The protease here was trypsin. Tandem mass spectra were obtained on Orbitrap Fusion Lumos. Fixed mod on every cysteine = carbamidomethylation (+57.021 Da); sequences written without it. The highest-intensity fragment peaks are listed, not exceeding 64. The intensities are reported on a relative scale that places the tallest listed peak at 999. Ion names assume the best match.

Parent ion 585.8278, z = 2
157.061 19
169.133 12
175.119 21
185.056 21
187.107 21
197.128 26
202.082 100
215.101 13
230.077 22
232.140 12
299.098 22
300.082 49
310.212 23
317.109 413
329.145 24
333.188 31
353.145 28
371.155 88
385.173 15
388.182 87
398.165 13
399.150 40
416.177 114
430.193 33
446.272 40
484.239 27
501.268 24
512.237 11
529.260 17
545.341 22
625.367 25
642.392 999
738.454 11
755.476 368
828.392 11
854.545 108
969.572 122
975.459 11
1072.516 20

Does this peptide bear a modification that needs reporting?
None to report.

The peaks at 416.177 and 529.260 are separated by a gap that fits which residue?
The residue mass of leucine or isoleucine (L/I) is 113.084, which matches the gap of 113.083.

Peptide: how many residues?
It has 11 residues.

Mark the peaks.
int(PV-28) = 169.13 | y1 = 175.12 | b2-17 = 185.06 | int(DV-28) = 187.11 | int(PV) = 197.13 | b2 = 202.08 | int(DV) = 215.10 | int(ND) = 230.08 | y2 = 232.14 | b3-18 = 299.10 | b3-17 = 300.08 | int(VLP) = 310.21 | b3 = 317.11 | int(NDV) = 329.15 | y3 = 333.19 | a4 = 388.18 | b4-18 = 398.17 | b4-17 = 399.15 | b4 = 416.18 | y4 = 446.27 | a5 = 501.27 | b5-17 = 512.24 | b5 = 529.26 | y5 = 545.34 | y6-17 = 625.37 | y6 = 642.39 | y7-17 = 738.45 | y7 = 755.48 | y8 = 854.55 | y9 = 969.57

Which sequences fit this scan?
SNDVLPVITGR
Posterior probability: 99%